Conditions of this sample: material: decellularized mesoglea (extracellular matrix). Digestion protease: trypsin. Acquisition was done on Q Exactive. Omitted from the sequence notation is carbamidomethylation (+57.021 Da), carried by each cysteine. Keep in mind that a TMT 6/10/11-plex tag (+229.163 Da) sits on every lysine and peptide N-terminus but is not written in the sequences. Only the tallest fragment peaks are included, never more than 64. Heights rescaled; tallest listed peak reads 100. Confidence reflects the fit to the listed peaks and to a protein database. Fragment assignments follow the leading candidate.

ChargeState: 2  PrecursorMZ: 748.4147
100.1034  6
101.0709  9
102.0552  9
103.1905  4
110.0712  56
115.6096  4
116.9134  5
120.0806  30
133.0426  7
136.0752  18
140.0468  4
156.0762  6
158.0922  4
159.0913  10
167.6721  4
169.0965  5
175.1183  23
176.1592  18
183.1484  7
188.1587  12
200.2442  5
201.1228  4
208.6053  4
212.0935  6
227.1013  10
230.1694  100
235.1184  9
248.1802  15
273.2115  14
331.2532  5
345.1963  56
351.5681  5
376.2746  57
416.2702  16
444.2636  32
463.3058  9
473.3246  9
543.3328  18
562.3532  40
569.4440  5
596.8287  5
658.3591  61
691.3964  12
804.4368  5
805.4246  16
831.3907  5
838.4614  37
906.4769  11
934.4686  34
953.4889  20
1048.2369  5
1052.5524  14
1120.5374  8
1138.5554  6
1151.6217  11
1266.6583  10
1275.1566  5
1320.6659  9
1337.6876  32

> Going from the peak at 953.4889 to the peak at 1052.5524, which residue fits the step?
The residue mass of valine (V) is 99.0684, which matches the gap of 99.0635.

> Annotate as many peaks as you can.
376.2746 (y(1) +K), 562.3532 (y(2) +W), 691.3964 (y(3) +E), 838.4614 (y(4) +F), 953.4889 (y(5) +D), 1052.5524 (y(6) +V), 1151.6217 (y(7) +V), 345.1963 (b(1) +D), 444.2636 (b(2) +V), 543.3328 (b(3) +V), 658.3591 (b(4) +D), 805.4246 (b(5) +F), 934.4686 (b(6) +E), 1120.5374 (b(7) +W), 416.2702 (a(2)), 906.4769 (a(6)), 102.0552 (E immonium), 120.0806 (F immonium), 159.0913 (W immonium), 230.1694 (tag ion)

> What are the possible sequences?
DVVDFEWK
P(correct): 0.99

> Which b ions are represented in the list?
b1, b2, b3, b4, b5, b6 and b7.

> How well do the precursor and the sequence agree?
m/z (calc) = 748.4135; error = +1.6 ppm.

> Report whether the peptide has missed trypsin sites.
Zero.